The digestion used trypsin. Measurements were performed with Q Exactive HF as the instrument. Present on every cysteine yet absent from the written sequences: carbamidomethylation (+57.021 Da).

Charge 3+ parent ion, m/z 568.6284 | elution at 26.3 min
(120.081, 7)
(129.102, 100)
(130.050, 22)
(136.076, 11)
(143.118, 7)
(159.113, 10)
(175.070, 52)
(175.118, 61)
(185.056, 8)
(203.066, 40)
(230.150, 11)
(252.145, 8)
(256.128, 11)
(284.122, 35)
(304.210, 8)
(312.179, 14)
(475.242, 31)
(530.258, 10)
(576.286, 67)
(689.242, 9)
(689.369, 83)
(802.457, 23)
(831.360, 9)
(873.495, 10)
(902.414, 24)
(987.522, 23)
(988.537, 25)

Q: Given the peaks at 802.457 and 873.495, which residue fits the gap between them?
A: Difference 71.038, in line with alanine (A) (residue mass 71.037).

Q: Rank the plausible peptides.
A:
* DSVADTKNAILTYHR [0.99]

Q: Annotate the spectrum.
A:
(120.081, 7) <n/a>
(129.102, 100) <n/a>
(130.050, 22) <n/a>
(136.076, 11) <immonium Y>
(143.118, 7) <n/a>
(159.113, 10) <n/a>
(175.070, 52) <a2>
(175.118, 61) <y1>
(185.056, 8) <b2-H2O>
(203.066, 40) <b2>
(230.150, 11) <internal TK>
(252.145, 8) <n/a>
(256.128, 11) <n/a>
(284.122, 35) <b3-H2O>
(304.210, 8) <n/a>
(312.179, 14) <y2>
(475.242, 31) <y3>
(530.258, 10) <n/a>
(576.286, 67) <y4>
(689.242, 9) <n/a>
(689.369, 83) <y5>
(802.457, 23) <y6>
(831.360, 9) <n/a>
(873.495, 10) <y7>
(902.414, 24) <b9>
(987.522, 23) <y8>
(988.537, 25) <n/a>

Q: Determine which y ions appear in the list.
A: y1, y2, y3, y4, y5, y6, y7 and y8.

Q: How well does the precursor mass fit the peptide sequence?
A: Calculation gives m/z 568.6286, hence an error of -0.3 ppm.

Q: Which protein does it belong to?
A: Scol-GGT (A0A646QER6, Hemiscolopendra marginata), residues 304 to 318 (shared; other genes: 3).

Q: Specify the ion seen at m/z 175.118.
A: Assignment for m/z 175.118: y1, i.e. the last residue (R), charge 1+.